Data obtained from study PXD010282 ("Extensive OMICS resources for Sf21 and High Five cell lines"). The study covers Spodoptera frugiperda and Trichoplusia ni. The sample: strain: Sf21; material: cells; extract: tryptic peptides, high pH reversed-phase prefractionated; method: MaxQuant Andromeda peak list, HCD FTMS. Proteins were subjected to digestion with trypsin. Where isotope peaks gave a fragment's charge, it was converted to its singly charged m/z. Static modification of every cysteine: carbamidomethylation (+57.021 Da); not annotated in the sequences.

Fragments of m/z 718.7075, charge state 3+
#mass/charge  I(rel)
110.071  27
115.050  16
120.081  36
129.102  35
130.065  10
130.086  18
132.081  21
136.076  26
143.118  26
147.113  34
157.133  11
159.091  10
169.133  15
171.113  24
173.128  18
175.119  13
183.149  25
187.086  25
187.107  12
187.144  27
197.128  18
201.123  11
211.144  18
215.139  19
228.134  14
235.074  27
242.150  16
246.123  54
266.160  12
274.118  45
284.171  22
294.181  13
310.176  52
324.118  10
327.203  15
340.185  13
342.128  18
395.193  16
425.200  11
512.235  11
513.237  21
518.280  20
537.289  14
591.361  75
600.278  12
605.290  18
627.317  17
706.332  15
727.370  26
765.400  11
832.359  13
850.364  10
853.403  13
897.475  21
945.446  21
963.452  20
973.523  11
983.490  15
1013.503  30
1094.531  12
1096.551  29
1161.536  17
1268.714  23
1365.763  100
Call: ITDVQSDSLVISW(+3.99)DPPLHK
Chance of being right: 35%
Measured neutral mass: 2153.101 Da
Explained peaks:
147.11  y1
284.17  y2
591.36  y5
983.49  y8
215.14  b2
129.10  y1-H2O
130.09  y1-NH3
266.16  y2-H2O
197.13  b2-H2O
187.14  a2
110.07  immonium H
159.09  immonium W